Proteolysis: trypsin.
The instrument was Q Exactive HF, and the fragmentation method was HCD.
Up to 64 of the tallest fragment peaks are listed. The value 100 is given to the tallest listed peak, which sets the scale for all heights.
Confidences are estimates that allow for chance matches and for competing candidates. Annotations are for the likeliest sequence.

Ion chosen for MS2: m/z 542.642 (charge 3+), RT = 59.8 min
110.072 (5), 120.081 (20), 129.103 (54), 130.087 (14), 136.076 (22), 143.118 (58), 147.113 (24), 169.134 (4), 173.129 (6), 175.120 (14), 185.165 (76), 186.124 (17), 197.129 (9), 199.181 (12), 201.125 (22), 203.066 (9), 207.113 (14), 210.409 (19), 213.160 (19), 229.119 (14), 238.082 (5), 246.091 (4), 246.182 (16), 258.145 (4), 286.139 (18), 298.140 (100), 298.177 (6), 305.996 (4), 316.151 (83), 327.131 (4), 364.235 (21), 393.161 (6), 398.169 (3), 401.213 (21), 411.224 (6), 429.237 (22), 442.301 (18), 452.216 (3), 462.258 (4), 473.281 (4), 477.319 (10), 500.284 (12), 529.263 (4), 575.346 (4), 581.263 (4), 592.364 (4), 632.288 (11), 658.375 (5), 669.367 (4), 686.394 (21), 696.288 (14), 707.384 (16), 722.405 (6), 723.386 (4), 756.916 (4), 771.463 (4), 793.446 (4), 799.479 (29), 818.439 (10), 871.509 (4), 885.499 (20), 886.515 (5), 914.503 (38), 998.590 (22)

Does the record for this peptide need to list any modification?
No, there is none to report.

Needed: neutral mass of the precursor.
1624.904 Da, from (m/z − 1.00728) × 3.

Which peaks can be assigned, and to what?
147.113 y1; 246.182 y2; 173.129 y3++; 442.301 y4; 658.375 y6; 771.463 y7; 885.499 y8; 998.590 y9; 707.384 y13++; 756.916 y14++; 213.160 b2; 129.103 y1-H2O; 130.087 y1-NH3; 185.165 a2; 298.177 int TPV

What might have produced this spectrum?
LVDDGKLNLDTPVVK, almost certain, 99%

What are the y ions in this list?
y1, y2, y3, y4, y6, y7, y8, y9, y13 and y14.